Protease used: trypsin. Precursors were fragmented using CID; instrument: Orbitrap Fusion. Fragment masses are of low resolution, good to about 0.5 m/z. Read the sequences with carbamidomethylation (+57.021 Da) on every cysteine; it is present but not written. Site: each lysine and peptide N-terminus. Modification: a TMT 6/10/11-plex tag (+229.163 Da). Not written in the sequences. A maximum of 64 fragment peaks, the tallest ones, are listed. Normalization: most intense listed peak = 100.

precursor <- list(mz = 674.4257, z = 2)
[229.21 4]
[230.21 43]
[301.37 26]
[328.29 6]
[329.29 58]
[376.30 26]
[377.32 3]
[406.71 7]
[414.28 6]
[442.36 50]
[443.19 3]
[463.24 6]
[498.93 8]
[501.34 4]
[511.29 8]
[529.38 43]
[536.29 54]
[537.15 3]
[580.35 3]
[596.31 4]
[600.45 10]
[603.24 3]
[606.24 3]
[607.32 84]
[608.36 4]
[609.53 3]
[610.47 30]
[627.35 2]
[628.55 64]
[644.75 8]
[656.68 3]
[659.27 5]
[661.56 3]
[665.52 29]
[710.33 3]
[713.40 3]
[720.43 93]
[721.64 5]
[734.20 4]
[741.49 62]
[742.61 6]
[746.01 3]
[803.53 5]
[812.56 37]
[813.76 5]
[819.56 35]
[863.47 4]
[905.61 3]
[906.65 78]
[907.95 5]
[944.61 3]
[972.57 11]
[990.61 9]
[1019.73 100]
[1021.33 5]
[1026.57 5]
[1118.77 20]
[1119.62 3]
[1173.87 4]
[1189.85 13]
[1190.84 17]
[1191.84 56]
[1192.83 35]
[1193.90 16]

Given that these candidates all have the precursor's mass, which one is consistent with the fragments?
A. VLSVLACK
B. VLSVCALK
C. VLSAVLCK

(A)
Counting the matched b and y ions gives 14 for A, 10 for B and 11 for C.

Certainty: 99%
Matched peaks:
mz,ion
376.30,y1 +K
536.29,y2 +C
607.32,y3 +A
720.43,y4 +L
819.56,y5 +V
906.65,y6 +S
1019.73,y7 +L
329.29,b1 +V
442.36,b2 +L
529.38,b3 +S
628.55,b4 +V
741.49,b5 +L
812.56,b6 +A
972.57,b7 +C
511.29,b3-H2O
610.47,b4-H2O
301.37,a1
414.28,a2
501.34,a3
600.45,a4
944.61,a7
665.52,p-H2O++
377.32,y1 M+1
443.19,b2 M+1
537.15,y2 M+1
608.36,y3 M+1
742.61,b5 M+1
813.76,b6 M+1